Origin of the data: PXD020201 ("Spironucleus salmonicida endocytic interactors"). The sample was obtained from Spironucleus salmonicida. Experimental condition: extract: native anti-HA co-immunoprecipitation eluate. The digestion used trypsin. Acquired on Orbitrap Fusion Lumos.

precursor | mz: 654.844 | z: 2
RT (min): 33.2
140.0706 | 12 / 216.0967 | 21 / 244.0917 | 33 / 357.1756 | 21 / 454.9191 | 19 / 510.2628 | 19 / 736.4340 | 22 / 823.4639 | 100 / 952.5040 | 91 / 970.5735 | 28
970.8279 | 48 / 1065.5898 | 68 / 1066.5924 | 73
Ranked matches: {"NELESLLFSTR": 0.99}
PTMs: none | Molecular formula: C57H93N15O20 | Monoisotopic mass: 1307.6721 Da | Matched intensity: 81% | Stretches of unproven order: N1-E2, F8-R11
Fragment ions:
y7	823.4639
y8	952.5040
y9 isotope	1066.5924
y9	1065.5898
b2	244.0917
y6	736.4340
b3	357.1756
a2	216.0967
y4	510.2628